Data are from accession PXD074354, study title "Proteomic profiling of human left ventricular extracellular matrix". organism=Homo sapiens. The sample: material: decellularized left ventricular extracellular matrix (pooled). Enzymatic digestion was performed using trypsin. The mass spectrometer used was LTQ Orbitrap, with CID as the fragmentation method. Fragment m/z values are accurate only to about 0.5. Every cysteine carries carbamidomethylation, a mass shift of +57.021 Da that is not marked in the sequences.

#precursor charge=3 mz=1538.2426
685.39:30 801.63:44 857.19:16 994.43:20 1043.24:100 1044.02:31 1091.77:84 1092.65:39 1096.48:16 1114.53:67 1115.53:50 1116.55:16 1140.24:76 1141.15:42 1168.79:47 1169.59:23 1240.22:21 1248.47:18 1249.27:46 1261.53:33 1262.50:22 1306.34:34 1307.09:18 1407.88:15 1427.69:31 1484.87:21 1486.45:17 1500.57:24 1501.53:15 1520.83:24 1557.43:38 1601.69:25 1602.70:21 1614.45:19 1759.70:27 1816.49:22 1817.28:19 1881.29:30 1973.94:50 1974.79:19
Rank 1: DYLCDGQEDCEDGSDELDCGPPPPCEPN(+0.98)EFPCGN(+0.98)GHCALK 0.65
Observed mass: 4611.706 Da
Peak identities: 685.39 y6; 1096.48 b9 or y10-H2O; 1114.53 y10; 1115.53 y10 M+1; 1140.24 y20++; 1168.79 y21++; 1240.22 y22-H2O++; 1249.27 y22++; 1261.53 y11; 1262.50 y11 M+1; 1306.34 y23++; 1407.88 y37+++; 1427.69 y25++; 1500.57 b12; 1501.53 b12 M+1; 1557.43 y28++ or b13; 1602.70 y14; 1614.45 y29++; 1816.49 y32++; 1881.29 y33++; 1973.94 y35++